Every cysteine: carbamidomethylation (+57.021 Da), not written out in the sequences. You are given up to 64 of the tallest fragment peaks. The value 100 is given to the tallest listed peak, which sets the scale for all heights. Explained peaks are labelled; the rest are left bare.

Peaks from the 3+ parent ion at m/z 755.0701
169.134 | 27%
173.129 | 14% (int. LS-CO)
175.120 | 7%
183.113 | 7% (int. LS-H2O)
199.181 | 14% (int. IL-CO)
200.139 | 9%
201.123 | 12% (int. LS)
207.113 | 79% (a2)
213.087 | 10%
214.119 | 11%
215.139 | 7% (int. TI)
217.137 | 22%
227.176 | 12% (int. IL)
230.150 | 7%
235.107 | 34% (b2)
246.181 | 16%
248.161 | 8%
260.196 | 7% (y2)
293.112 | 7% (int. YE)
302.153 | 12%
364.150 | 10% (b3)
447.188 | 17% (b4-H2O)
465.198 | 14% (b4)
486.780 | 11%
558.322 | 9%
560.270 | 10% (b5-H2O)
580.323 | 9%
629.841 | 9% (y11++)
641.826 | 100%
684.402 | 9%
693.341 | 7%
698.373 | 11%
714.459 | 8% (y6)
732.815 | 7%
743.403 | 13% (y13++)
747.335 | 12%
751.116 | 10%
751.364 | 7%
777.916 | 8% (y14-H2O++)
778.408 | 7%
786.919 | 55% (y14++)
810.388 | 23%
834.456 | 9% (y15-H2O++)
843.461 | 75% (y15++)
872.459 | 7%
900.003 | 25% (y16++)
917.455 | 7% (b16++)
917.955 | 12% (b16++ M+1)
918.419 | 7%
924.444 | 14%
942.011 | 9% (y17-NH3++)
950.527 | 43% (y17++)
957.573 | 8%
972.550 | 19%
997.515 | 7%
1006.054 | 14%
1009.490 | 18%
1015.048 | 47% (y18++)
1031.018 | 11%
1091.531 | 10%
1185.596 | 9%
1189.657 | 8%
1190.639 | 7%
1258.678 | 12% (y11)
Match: AYETILSNIGEDKDRQGLLK
Certainty: 99%
Chemical formula: C98H163N27O34
Calculated mass: 2262.1856 Da
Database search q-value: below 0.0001

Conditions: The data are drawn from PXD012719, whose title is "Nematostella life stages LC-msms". The sample was obtained from Nematostella vectensis. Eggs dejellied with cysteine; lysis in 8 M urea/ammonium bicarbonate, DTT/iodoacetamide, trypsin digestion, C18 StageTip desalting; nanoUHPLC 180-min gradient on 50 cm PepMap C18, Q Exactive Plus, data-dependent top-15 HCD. Protease: trypsin. Fragmentation was done with HCD.